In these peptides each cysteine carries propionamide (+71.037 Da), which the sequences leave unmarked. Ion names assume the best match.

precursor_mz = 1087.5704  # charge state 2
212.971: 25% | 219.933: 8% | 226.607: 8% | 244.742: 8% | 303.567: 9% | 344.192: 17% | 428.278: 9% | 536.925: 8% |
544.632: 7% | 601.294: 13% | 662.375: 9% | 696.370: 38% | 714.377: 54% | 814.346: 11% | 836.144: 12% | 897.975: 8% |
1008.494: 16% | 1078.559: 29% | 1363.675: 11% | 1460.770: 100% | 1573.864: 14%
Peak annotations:
  662.375 y6
  1008.494 y10
  1460.770 y14
  1573.864 y15 +I
  601.294 b6
  714.377 b7 +I
  696.370 b7-H2O
  1078.559 precursor-H2O++
  344.192 internal TGGK
Assignment: EQTGGKIPELLASGMVDSLTK (uncertain, 60%)

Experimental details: The sample was taken from Bos taurus. Conditions of this sample: strain: German Holstein; material: kidney cortex and medulla; medium: total mixed ration, 15% crude protein. The digest was prepared with trypsin. Instrument = Q Exactive HF.